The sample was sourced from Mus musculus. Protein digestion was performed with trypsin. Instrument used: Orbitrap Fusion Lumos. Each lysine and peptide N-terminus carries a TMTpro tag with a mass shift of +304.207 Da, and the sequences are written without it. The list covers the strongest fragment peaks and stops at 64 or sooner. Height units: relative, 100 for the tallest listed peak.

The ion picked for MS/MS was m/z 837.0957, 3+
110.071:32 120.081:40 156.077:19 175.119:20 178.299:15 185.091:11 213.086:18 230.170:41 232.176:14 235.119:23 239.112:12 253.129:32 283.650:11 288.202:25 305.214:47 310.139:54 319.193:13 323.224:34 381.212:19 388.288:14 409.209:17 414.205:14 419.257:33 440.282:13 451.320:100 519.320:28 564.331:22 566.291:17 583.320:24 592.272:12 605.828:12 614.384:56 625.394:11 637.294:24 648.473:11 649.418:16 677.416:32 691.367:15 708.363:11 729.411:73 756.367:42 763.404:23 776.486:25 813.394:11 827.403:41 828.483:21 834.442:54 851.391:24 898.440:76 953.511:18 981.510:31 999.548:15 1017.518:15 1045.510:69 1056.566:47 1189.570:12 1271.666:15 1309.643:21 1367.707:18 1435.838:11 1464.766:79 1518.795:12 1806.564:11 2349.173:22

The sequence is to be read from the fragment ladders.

Converting the precursor at m/z 837.0957 (3+) to neutral mass gives 2508.265 Da.

y series, C-terminal residue first, counted from water plus a proton (19.018):
y1 451.320: +432.302 = K(+304.21)
y2 614.384: +163.064 = Y
y3 729.411: +115.027 = D
y4 828.483: +99.072 = V
y6 999.548: +171.065 = a gap that could be G + N
y7 1056.566: +57.018 = G
y? 1367.707: +311.141 = an open gap
y? 1464.766: +97.059 = P
End of the y ladder to MH+: 1044.51 = an open gap

b ions, from the N-terminus, starting at a proton (1.007):
b1 419.257: +418.250 = N with the terminal +304.21
b2 566.291: +147.034 = M(+15.99)
b3 756.367: +190.076 = W(+3.99)
b4 827.403: +71.036 = A
b5 898.440: +71.037 = A
b6 1045.510: +147.070 = F

Combined: NM[Oxidation]W[Trp->Kynurenin]AAFP{311.141}G{171.065}VDYK. These steps give only the mass of each gap.

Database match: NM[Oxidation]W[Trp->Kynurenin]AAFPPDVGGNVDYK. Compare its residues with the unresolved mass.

Gap 311.141 -> PDV (311.148)
Gap 171.065 -> GN (171.064)
The peptide's calculated mass is 2508.260 Da.

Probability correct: 90%
Explained peaks: [(451.32, "y1"), (614.38, "y2"), (729.41, "y3"), (828.48, "y4"), (999.55, "y6"), (1056.57, "y7"), (1367.71, "y10"), (1464.77, "y11"), (419.26, "b1"), (566.29, "b2"), (756.37, "b3"), (827.40, "b4"), (898.44, "b5"), (1045.51, "b6"), (763.40, "b4-CH4SO"), (834.44, "b5-CH4SO"), (981.51, "b6-CH4SO"), (1017.52, "a6"), (185.09, "int PD-CO"), (213.09, "int PD"), (310.14, "int PPD"), (409.21, "int PPDV"), (120.08, "imm F"), (305.21, "whole tag")]